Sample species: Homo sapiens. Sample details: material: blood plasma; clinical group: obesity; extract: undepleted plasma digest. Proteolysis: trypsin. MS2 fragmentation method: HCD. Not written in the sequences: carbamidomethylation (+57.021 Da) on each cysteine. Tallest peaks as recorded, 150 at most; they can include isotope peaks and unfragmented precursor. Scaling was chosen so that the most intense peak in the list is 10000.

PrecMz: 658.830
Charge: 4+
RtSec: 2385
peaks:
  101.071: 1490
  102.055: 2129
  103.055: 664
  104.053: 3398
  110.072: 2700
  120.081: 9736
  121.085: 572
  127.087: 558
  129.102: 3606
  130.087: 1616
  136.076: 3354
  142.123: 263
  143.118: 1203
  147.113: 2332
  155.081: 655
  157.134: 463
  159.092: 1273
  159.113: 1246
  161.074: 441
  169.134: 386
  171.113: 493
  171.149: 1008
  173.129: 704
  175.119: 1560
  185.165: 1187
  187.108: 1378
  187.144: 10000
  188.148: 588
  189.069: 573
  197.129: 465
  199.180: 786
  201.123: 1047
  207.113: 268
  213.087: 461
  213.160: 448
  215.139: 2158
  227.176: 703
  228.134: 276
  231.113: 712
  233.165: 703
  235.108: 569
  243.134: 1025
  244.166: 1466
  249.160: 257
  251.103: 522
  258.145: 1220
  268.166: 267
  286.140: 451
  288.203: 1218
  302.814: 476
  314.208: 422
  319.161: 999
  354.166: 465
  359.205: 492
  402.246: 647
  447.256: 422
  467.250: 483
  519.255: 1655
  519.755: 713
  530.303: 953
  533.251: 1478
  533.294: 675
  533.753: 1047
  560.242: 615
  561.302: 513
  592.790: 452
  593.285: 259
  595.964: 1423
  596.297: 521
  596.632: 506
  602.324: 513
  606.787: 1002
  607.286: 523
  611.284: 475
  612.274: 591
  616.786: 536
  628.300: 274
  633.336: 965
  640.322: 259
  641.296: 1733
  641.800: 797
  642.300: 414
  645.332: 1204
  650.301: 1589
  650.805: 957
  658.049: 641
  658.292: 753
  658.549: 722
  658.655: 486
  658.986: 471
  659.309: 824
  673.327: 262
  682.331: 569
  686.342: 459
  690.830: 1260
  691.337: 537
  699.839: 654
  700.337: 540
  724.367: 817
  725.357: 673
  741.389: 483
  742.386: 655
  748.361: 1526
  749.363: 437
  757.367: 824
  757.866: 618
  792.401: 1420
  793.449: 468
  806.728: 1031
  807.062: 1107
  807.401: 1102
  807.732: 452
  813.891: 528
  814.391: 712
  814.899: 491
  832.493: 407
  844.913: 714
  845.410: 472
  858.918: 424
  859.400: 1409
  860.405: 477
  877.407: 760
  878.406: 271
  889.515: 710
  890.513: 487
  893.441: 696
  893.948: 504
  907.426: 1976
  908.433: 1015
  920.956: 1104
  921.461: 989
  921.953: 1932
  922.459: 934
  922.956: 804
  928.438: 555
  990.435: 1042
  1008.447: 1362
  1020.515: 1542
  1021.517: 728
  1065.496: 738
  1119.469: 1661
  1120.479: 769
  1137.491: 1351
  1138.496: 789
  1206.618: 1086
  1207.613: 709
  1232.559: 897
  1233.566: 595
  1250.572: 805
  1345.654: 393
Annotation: 175.119 y1 +R | 288.203 y2 +I | 402.246 y3 +N | 530.303 y4 +Q | 645.332 y5 +N[+0.9840] | 792.401 y6 +F | 907.426 y7 +D | 1020.515 y8 +I | 1206.618 y10 +SV | 806.728 y20 3+ | 215.139 b2 +TI | 640.322 b11 2+ | 757.367 b13 2+ +FS | 920.956 b16 2+ +VID | 628.300 y5-NH3 | 859.400 y14-NH3 2+ | 197.129 b2-H2O | 748.361 b13-H2O 2+ | 187.144 a2 | 101.071 Imm-Q | 102.055 Imm-E | 110.072 Imm-H | 120.081 Imm-F | 121.085 Imm-F isotope | 188.148 a2 isotope | 757.866 b13 2+ isotope | 807.062 y20 3+ isotope | 807.401 y20 3+ 2nd isotope | 807.732 y20 3+ 3rd isotope | 908.433 y7 isotope | 921.461 b16 2+ isotope | 1021.517 y8 isotope | 1207.613 y10 isotope
Likeliest peptide: TILDDLRAEDHFSVIDFN[+0.9840]QNIR
Reliability: 90%
Other candidates: TILDDLRAEDHFSVIDFNQ[+0.9840]NIR [5%]
The fragments leave the site open.
PTMs: deamidation on N18 | Formula: C115H178N32O39 | Theoretical neutral mass: 2631.2929 Da | Intensity explained: 36% | Protein match: Inter-alpha-trypsin inhibitor heavy chain H2 (ITIH2, P19823) | Location: 335-356 | Species: Homo sapiens | Measured neutral mass: 2631.291 Da | Order not shown by the fragments: T1-I2, L3-H11